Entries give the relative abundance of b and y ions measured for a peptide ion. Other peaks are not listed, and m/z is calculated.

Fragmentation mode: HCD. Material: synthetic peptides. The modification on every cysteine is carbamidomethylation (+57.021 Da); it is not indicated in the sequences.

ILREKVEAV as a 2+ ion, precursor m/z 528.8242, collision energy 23
118.086 4 y_1
189.123 13 y_2
227.175 3 b_2
318.166 5 y_3
383.277 2 b_3
417.234 2 y_4
434.766 30 b_7^2
470.285 100 b_8^2
512.319 3 b_4
640.414 10 b_5
674.372 3 y_6
739.482 19 b_6
830.473 4 y_7
868.525 17 b_7

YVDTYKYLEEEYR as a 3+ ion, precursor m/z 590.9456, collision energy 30
175.119 8 y_1
263.139 23 b_2
338.182 26 y_2
378.166 4 b_3
467.221 9 b_7^2
467.225 9 y_3
479.214 2 b_4
501.232 1 y_7^2
565.280 26 y_8^2
596.267 22 y_4
642.277 1 b_5
646.812 14 y_9^2
697.335 20 y_10^2
725.310 32 y_5
754.849 100 y_11^2
770.372 3 b_6
804.383 26 y_12^2
838.394 39 y_6
933.435 3 b_7
1001.457 69 y_7
1046.519 1 b_8
1129.552 16 y_8
1292.616 3 y_9

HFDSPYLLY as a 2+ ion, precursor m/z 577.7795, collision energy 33
182.081 40 y_1
285.135 13 b_2
292.627 7 b_5^2
295.165 28 y_2
374.158 1 b_6^2
400.162 8 b_3
487.194 30 b_4
584.246 6 b_5
747.310 100 b_6
860.394 79 b_7
973.478 9 b_8

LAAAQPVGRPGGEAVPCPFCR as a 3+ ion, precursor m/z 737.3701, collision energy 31
175.119 3 y_1
185.128 17 b_2
256.166 19 b_3
327.203 7 b_4
335.150 1 y_2
418.681 5 y_6^2
455.261 4 b_5
579.271 6 y_4
638.344 1 b_14^2
673.803 1 y_12^2
739.301 1 y_5
751.853 1 y_13^2
780.364 4 y_14^2
829.898 3 y_15^2
836.354 17 y_6
864.505 1 b_9
878.424 100 y_16^2
935.423 2 y_7
942.454 11 y_17^2
977.972 10 y_18^2
1006.460 1 y_8
1013.491 10 y_19^2
1049.010 2 y_20^2
1275.680 1 b_14
1346.598 4 y_12
1374.749 1 b_15

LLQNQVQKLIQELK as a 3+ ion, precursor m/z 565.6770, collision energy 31
147.113 11 y_1
227.175 24 b_2
260.197 9 y_2
355.234 3 b_3
389.239 5 y_3
436.284 3 y_7^2
517.298 11 y_4
549.848 5 y_9^2
613.877 5 y_10^2
630.382 10 y_5
653.896 2 b_11^2
670.898 37 y_11^2
718.417 6 b_12^2
734.928 100 y_12^2
743.466 10 y_6
774.959 2 b_13^2
791.470 48 y_13^2
824.462 3 b_7
871.561 6 y_7
952.557 5 b_8
999.620 7 y_8
1065.641 2 b_9
1098.688 5 y_9

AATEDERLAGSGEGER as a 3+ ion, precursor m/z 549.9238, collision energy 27
143.081 21 b_2
175.119 4 y_1
244.129 7 b_3
317.643 1 y_6^2
361.183 7 y_3
373.172 1 b_4
490.226 4 y_4
516.265 7 y_10^2
547.247 8 y_5
551.262 2 b_11^2
580.786 26 y_11^2
634.279 5 y_6
638.300 49 y_12^2
691.301 16 y_7
702.821 41 y_13^2
753.345 100 y_14^2
762.338 4 y_8
773.342 2 b_7
788.864 14 y_15^2
875.422 2 y_9

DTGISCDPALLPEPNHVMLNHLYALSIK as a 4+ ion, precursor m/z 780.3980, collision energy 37
147.113 40 y_1
217.082 37 b_2
260.197 20 y_2
274.103 87 b_3
347.229 44 y_3
387.187 23 b_4
460.313 26 y_4
474.219 12 b_5
531.350 32 y_5
583.987 8 y_15^3
634.250 8 b_6
694.413 42 y_6
749.277 10 b_7
769.929 21 y_13^2
807.497 17 y_7
826.951 6 y_14^2
863.414 4 b_23^3
875.477 100 y_15^2
917.367 17 b_9
944.556 13 y_8
988.525 71 y_17^2
1030.451 10 b_10
1045.067 20 y_18^2
1058.599 21 y_9
1101.609 4 y_19^2
1171.683 14 y_10
1185.654 5 y_21^2
1302.724 46 y_11
1401.792 23 y_12
1538.851 6 y_13
1976.042 8 y_17

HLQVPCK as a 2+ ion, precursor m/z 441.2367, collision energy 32
147.113 13 y_1
239.642 1 b_4^2
251.150 49 b_2
288.169 1 b_5^2
307.143 23 y_2
379.209 21 b_3
404.196 100 y_3
478.277 51 b_4
503.265 11 y_4
575.330 2 b_5
631.323 10 y_5
735.361 4 b_6
744.407 15 y_6

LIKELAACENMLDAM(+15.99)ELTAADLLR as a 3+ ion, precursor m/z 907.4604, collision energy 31
175.119 22 y_1
227.175 16 b_2
288.203 8 y_2
355.270 2 b_3
401.287 28 y_3
484.313 15 b_4
516.314 16 y_4
571.797 9 b_10^2
574.803 4 y_10^2
587.351 35 y_5
597.397 11 b_5
637.318 7 b_11^2
658.388 48 y_6
668.434 15 b_6
739.471 15 b_7
751.373 6 b_13^2
759.436 100 y_7
872.520 49 y_8
899.502 11 b_8
1001.563 42 y_9
1028.544 5 b_9
1142.587 8 b_10
1148.598 15 y_10
1160.547 5 b_21^2
1219.635 10 y_11
1273.628 11 b_11
1273.631 11 b_23^2
1334.662 24 y_12
1447.746 5 y_13
1501.739 6 b_13
1572.776 3 b_14

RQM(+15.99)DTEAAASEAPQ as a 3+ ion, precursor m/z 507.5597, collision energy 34
147.076 57 y_1
244.129 100 y_2
285.167 2 b_2
315.166 7 y_3
324.642 5 b_5^2
389.163 4 b_6^2
424.682 6 b_7^2
460.201 6 b_8^2
547.229 6 b_4
648.277 6 b_5
777.320 24 b_6
848.357 18 b_7
919.394 6 b_8
990.431 3 b_9

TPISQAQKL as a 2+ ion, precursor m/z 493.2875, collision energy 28
132.102 5 y_1
199.108 27 b_2
260.197 25 y_2
294.179 4 y_5^2
312.192 17 b_3
337.695 1 y_6^2
388.255 5 y_3
394.237 6 y_7^2
399.224 6 b_4
427.740 5 b_8^2
442.764 100 y_8^2
459.293 12 y_4
527.282 7 b_5
587.351 11 y_5
598.320 12 b_6
674.383 84 y_6
726.378 19 b_7
787.467 49 y_7
854.473 4 b_8
884.520 13 y_8

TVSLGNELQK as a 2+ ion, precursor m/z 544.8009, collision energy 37
147.113 10 y_1
201.123 76 b_2
275.171 26 y_2
288.155 17 b_3
388.255 31 y_3
401.227 1 y_7^2
401.239 1 b_4
517.298 11 y_4
631.341 12 y_5
688.362 67 y_6
801.446 19 y_7
888.479 100 y_8
987.547 2 y_9

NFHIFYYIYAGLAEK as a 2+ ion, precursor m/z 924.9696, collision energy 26
147.113 4 y_1
276.155 5 y_2
347.193 9 y_3
399.178 100 b_3
512.262 77 b_4
517.298 8 y_5
588.335 8 y_6
659.330 25 b_5
751.398 23 y_7
794.414 95 y_13^2
822.393 21 b_6
864.483 19 y_8
985.457 9 b_7
1027.546 30 y_9
1098.541 9 b_8
1190.609 38 y_10
1337.678 90 y_11
1389.663 8 b_11
1450.762 37 y_12